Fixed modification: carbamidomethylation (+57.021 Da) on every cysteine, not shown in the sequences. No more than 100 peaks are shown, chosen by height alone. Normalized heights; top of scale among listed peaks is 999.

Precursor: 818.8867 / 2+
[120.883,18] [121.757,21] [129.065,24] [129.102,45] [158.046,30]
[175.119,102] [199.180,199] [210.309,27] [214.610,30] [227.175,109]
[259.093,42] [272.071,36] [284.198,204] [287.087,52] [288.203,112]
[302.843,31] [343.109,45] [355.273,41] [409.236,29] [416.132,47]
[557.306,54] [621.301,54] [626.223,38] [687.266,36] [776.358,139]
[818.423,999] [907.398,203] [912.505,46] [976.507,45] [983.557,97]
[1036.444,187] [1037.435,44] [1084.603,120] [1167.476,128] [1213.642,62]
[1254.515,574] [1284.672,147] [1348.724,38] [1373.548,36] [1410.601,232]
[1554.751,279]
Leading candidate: LLGVSMEMAGQTEDR
How sure: 99%
Mods: none
Error: -0.5 ppm
Matched intensity: 44%
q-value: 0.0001
Protein's organism: Trichoplusia ni
Precursor neutral mass: 1635.759 Da
Residues the ladder does not order: A9-D14
Matched peaks: int. AG 129.065, y1 175.119, a2 199.180, b2 227.175, b3 284.198, y7 776.358, y8 907.398, y9 1036.444, y10 1167.476, y11 1254.515, y13 1410.601

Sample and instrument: Species listed for the study: Spodoptera frugiperda and Trichoplusia ni. Experimental condition: strain: High Five; material: cells; extract: tryptic peptides, high pH reversed-phase prefractionated; method: MaxQuant Andromeda peak list, HCD FTMS. The digest was prepared with trypsin. These are deconvoluted peaks, so an ion of higher charge, the precursor included, can appear at its 1+ m/z.